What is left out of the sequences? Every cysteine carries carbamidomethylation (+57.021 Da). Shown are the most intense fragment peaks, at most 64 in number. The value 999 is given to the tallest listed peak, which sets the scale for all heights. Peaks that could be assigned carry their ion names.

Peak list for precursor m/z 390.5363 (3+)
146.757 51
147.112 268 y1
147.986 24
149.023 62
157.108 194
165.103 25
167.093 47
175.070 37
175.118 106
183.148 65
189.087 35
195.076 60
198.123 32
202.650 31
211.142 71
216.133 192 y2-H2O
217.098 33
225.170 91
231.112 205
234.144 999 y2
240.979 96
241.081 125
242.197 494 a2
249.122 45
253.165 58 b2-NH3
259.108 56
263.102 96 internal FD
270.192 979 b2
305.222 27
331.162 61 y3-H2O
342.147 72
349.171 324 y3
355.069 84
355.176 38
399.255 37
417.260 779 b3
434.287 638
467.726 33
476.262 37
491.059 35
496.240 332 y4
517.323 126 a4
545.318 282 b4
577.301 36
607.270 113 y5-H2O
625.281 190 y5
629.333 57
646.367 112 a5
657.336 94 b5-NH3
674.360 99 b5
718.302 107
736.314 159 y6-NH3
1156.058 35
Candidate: RLFQEFDSK
Conf.: 99%
Runners-up: -
Formula: C53H80N14O16 | Monoisotopic mass: 1168.5877 Da | Precursor error: -0.5 ppm | Bonds covered: 7 of 8 | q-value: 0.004 | Peptide ends: one end was not made by the enzyme | Order taken from the database: R1-L2

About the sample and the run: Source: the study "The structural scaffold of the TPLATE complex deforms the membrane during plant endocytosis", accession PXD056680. Organism(s): Arabidopsis thaliana. Digested with trypsin.